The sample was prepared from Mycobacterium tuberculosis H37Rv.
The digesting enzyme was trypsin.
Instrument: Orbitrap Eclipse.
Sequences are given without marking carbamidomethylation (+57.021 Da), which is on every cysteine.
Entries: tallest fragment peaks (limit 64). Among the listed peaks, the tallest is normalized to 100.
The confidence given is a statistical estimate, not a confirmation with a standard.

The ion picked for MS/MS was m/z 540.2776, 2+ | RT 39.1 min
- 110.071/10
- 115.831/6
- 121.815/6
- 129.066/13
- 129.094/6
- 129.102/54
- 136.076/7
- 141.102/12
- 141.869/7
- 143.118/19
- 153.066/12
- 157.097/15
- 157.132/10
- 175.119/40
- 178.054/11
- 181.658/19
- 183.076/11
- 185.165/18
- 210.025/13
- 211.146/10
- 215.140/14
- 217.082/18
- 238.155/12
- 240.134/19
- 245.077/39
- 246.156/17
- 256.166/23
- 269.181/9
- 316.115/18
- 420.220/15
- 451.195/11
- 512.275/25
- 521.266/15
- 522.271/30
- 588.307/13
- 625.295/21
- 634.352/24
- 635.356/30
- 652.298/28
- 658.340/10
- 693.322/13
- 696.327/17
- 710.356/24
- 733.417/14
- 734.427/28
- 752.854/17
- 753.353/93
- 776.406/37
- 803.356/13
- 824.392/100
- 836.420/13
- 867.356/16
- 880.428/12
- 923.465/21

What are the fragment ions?
ion	m/z
y1	175.119
y2	246.156
y5	625.295
y6	696.327
y7	753.353
y8	824.392
y9	923.465
b2	157.097
b3	256.166
b3-H2O	238.155
a2	129.102
imm(Y)	136.076

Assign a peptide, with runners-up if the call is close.
1. GVVAGASYEAR [confident]

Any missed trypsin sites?
No missed sites.